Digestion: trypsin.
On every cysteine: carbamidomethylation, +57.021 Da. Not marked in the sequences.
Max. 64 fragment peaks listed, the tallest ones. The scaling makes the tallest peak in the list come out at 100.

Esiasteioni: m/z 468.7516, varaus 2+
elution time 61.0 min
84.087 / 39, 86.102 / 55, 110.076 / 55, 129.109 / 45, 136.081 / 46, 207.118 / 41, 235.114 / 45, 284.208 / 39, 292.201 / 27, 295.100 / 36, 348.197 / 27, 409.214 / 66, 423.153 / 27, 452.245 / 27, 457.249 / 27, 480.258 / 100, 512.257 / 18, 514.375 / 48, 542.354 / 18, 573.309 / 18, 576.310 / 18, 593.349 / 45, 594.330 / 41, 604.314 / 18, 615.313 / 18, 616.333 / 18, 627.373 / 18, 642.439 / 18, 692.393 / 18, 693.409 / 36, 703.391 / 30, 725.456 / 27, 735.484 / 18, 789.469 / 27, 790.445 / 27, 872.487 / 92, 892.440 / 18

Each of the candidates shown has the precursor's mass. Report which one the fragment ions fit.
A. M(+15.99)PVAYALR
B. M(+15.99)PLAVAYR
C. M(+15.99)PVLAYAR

Choice C (M(+15.99)PVLAYAR).

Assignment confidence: 0.99
Identified fragments:
y4	480.258
y3	409.214
y5	593.349
b4	457.249
y7	789.469
y5-NH3	576.310